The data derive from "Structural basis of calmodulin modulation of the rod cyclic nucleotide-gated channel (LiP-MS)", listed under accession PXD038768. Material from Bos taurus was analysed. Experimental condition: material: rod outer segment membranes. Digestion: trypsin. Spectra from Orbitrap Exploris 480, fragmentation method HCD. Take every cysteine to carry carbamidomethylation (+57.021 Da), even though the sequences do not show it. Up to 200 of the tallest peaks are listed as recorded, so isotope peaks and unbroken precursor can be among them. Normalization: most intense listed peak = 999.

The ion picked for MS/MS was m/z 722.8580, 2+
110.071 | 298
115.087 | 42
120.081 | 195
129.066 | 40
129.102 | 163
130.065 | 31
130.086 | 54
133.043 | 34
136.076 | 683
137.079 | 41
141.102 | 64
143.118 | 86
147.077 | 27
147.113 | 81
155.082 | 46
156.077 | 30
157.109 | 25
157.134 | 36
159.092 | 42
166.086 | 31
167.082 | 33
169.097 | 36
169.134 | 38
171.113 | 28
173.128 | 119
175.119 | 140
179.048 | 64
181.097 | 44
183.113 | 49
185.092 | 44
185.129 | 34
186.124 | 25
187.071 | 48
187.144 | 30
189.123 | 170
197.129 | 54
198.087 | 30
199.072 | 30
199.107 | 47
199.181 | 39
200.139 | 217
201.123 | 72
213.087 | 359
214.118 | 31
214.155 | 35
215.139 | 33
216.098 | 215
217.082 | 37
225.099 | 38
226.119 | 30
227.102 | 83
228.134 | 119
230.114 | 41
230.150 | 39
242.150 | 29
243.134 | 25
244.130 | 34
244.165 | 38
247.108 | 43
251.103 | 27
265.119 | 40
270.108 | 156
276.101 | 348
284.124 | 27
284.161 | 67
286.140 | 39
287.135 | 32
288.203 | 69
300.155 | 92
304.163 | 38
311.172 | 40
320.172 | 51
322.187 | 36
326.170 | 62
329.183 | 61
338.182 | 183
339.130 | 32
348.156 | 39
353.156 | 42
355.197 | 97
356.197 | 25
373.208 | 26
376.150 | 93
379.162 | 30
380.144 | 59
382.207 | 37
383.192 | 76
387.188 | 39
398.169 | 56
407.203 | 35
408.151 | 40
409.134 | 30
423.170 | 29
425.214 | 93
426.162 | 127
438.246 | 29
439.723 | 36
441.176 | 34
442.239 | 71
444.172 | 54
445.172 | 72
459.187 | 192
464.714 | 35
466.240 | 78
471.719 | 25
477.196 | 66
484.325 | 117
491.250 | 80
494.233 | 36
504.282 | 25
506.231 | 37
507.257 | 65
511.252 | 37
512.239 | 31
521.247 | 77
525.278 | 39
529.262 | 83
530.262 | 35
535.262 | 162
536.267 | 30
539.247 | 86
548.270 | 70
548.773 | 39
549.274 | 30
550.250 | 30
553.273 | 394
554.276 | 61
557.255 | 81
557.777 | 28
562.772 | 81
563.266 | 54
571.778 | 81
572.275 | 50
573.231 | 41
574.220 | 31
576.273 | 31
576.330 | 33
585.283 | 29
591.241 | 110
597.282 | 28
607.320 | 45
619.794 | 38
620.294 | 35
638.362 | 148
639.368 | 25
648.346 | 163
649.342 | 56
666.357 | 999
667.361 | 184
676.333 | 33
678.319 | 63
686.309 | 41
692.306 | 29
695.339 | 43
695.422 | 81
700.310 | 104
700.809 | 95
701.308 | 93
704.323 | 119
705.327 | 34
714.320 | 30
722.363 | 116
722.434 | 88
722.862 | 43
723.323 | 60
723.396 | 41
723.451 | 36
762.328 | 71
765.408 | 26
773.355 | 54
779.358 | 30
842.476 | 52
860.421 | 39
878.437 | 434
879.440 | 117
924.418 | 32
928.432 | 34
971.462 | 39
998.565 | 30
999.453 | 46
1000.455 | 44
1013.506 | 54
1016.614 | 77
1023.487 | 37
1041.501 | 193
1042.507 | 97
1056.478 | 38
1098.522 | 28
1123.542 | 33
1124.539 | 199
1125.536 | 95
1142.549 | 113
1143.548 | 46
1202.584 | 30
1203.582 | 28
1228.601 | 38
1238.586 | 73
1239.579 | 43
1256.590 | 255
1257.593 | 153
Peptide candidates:
  SIHSQLPDYTNIG | 99%
Elemental formula: C63H97N17O22
Monoisotopic mass: 1443.6994 Da
Matched intensity: 56%
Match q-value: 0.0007
Species: Bos taurus
Observed mass: 1443.701 Da
Stretches of unproven order: S1-I2, I12-G13
Peak annotations: 666.357 [b6]; 136.076 [immonium Y]; 878.437 [b8]; 553.273 [b5]; 213.087 [internal-PD]; 110.071 [immonium H]; 1256.590 [b11]; 200.139 [internal-NI-CO]; 216.098 [internal-SQ]; 1124.539 [b10-H2O]; 1041.501 [b9]; 667.361 [b6 M+1]; 338.182 [b3]; 189.123 [y2]; 648.346 [b6-H2O]; 535.262 [b5-H2O]; 1257.593 [b11 M+1]; 638.362 [a6]; 228.134 [internal-NI]; 173.128 [a2]; 704.323 [internal-PDYTNI]; 879.440 [b8 M+1]; 1142.549 [b10]; 591.241 [internal-PDYTN]; 1042.507 [b9 M+1]; 1125.536 [b10-H2O M+1]; 376.150 [internal-PDY]; 425.214 [b4]; 571.778 [b10^2]; 562.772 [b10-H2O^2]; 466.240 [internal-IHSQ]; 1238.586 [b11-H2O]; 201.123 [b2]; 762.328 [y7-NH3]; 477.196 [internal-PDYT]; 326.170 [internal-LPD]; 554.276 [b5 M+1]; 329.183 [internal-SQL]; 380.144 [internal-DYT]; 1013.506 [a9]; 563.266 [b10-NH3^2]; 320.172 [b3-H2O]; 572.275 [b10^2 M+1]; 183.113 [b2-H2O]; 1143.548 [b10 M+1]; 185.092 [internal-PD-CO]; 722.862 [p^2]; 247.108 [internal-YT-H2O]; 353.156 [internal-HSQ]; 137.079 [immonium Y M+1]; 311.172 [internal-SQL-H2O]; 265.119 [internal-YT]; 387.188 [y4-NH3]; 525.278 [a5]; 860.421 [b8-H2O]; 286.140 [y3-NH3]; 225.099 [internal-HS]; 619.794 [b11-H2O^2]; 1228.601 [a11]; 382.207 [b7^2]; 1023.487 [b9-H2O]; 439.723 [b8^2]; 214.155 [internal-QL-CO]; 407.203 [b4-H2O]; 620.294 [b11-H2O^2 M+1]; 705.327 [internal-PDYTNI M+1]; 676.333 [b12-H2O^2]; 779.358 [y7]; 536.267 [b5-H2O M+1]; 550.250 [y5-NH3]; 379.162 [internal-YTN]; 198.087 [internal-SQ-H2O]; 242.150 [internal-QL]; 171.113 [y2-H2O]; 373.208 [b7-H2O^2]; 639.368 [a6 M+1]